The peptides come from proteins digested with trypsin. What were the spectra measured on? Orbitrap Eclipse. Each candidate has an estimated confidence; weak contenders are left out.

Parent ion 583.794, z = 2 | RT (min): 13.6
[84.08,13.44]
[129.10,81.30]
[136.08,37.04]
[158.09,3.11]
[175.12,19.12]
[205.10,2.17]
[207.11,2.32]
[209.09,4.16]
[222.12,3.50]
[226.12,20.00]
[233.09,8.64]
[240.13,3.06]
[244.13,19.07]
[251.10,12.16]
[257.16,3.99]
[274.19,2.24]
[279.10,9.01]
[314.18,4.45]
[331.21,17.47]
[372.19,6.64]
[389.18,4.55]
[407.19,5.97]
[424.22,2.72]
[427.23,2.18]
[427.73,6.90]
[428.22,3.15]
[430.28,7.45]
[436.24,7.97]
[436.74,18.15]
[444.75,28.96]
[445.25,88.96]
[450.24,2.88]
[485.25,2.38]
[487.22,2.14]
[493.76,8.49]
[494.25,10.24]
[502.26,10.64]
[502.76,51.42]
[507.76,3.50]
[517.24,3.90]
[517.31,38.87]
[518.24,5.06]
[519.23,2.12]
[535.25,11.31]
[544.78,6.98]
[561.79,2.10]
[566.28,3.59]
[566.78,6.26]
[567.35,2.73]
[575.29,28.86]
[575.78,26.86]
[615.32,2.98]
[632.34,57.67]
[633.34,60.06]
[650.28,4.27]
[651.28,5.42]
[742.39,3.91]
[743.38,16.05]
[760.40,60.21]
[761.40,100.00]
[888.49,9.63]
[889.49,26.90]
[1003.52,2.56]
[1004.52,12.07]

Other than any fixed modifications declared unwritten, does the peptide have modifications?
No, there is none to report.

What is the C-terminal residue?
Arginine, i.e. R.

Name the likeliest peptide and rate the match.
YDKQDSVGVR, probability 0.99

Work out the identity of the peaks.
84.08 is imm. K-NH3, 136.08 is imm. Y, 158.09 is y1-NH3, 175.12 is y1, 244.13 is DK internal, 251.10 is a2, 257.16 is y2-NH3, 274.19 is y2, 279.10 is b2, 314.18 is y3-NH3, 331.21 is y3, 372.19 is y7-NH3 2+, 389.18 is b3-H2O, 407.19 is b3, 430.28 is y4, 436.24 is y8-NH3 2+, 444.75 is y8 2+, 487.22 is DKQD internal, 502.26 is y9 2+, 517.24 is b4-H2O, 517.31 is y5, 535.25 is b4, 632.34 is y6, 650.28 is b5, 742.39 is y7-H2O, 743.38 is y7-NH3, 760.40 is y7, 888.49 is y8, 1003.52 is y9

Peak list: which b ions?
b2, b3, b4 and b5.